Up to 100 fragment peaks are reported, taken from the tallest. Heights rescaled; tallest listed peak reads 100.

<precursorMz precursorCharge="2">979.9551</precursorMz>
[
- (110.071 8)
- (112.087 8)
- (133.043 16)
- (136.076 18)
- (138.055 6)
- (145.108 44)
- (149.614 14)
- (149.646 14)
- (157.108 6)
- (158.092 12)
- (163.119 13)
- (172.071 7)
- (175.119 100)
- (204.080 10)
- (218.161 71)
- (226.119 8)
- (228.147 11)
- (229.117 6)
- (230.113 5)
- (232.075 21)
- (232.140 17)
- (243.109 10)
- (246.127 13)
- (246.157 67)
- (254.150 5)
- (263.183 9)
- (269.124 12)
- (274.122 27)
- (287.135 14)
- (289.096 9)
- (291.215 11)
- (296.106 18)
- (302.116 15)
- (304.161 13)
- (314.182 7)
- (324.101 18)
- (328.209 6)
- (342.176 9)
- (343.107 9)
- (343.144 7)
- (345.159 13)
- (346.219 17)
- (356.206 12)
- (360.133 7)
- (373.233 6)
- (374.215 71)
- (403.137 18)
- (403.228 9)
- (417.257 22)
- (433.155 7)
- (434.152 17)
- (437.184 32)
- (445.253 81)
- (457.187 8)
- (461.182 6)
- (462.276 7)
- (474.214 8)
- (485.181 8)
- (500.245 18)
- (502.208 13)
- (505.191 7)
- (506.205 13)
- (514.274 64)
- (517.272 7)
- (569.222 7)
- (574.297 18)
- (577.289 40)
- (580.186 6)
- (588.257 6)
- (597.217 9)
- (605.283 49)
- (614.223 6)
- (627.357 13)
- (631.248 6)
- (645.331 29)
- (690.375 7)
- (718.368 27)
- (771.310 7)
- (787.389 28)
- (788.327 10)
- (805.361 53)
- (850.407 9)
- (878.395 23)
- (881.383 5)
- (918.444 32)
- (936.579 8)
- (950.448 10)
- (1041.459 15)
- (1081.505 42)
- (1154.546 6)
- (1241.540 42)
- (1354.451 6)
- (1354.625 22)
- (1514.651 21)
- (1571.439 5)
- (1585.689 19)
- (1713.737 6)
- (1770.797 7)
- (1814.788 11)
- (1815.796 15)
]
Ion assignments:
112.087,immonium R-NH3
133.043,immonium C(cam)
136.076,immonium Y
145.108,intact tag
157.108,y1-H2O
158.092,y1-NH3
172.071,int GN
175.119,y1
204.080,int AC[Carbamidomethyl]-CO
218.161,a1
229.117,int VE
232.075,int AC[Carbamidomethyl]
243.109,int AGN
246.127,int C[Carbamidomethyl]L-CO
246.157,b1
274.122,int C[Carbamidomethyl]L
287.135,y2-NH3
289.096,int C[Carbamidomethyl]AG
296.106,int C[Carbamidomethyl]Y-CO
304.161,y2
324.101,int C[Carbamidomethyl]Y
342.176,int AGNV
345.159,int AC[Carbamidomethyl]L
346.219,a2
356.206,b2-H2O
360.133,int QAC[Carbamidomethyl]
374.215,b2
403.137,int C[Carbamidomethyl]AGN
403.228,y3
417.257,a3
434.152,int C[Carbamidomethyl]LC[Carbamidomethyl]
437.184,int LC[Carbamidomethyl]Y
445.253,b3
500.245,y4-NH3
505.191,int AC[Carbamidomethyl]LC[Carbamidomethyl]
517.272,y4
574.297,y5
577.289,a4
588.257,b4-NH3
597.217,int C[Carbamidomethyl]LC[Carbamidomethyl]Y
605.283,b4
645.331,y6
690.375,a5
718.368,b5
788.327,y7-NH3
805.361,y7
850.407,a6
878.395,b6
918.444,y8
1041.459,b7
1081.505,y9
1154.546,b8
1241.540,y10
1354.625,y11
1514.651,y12
1585.689,y13
1713.737,y14
Candidate peptides:
1. [iTRAQ4plex]-TQAC[Carbamidomethyl]LC[Carbamidomethyl]YIC[Carbamidomethyl]AGNVER - confident
Elemental formula: C77[13C]3H131N24[15N]O26S3; Monoisotopic mass: 1957.8930 Da; Mass error: +1.3 ppm; Matched intensity: 75%; Precursor neutral mass: 1957.896 Da

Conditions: organism=Mus musculus. The proteins had been digested by trypsin. For these measurements the instrument was Q Exactive.